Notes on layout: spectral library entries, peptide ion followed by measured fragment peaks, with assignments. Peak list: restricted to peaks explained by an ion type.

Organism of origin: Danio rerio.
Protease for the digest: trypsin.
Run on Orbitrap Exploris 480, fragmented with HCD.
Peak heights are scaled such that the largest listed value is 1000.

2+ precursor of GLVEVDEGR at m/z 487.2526
```
143.118 = 592 a2
171.113 = 387 b2
175.119 = 57 y1
201.125 = 190 internal VE-CO
229.118 = 196 internal VE
232.141 = 125 y2
270.182 = 115 b3
361.184 = 279 y3
476.212 = 283 y4
575.279 = 681 y5
686.313 = 147 y6-H2O
704.322 = 1000 y6
803.391 = 485 y7
```
Probability: 0.99

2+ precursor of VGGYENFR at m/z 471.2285
```
112.087 = 80 imm(R-NH3)
120.081 = 259 imm(F)
129.102 = 600 a2
136.076 = 369 imm(Y)
157.098 = 140 b2
158.092 = 319 y1-NH3
175.119 = 672 y1
436.233 = 135 y3
565.273 = 232 y4
728.345 = 89 y5
785.354 = 322 y6
825.365 = 81 y7-NH3
842.379 = 1000 y7
```
Probability: 0.99

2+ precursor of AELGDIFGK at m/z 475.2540
```
120.081 = 748 imm(F)
129.103 = 417 y1-H2O
130.087 = 223 y1-NH3
147.113 = 251 y1
173.092 = 1000 a2
201.087 = 791 b2
204.136 = 297 y2
286.141 = 219 internal LGD
351.204 = 524 y3
464.287 = 281 y4
636.338 = 757 y6
749.419 = 733 y7
```
Probability: 0.99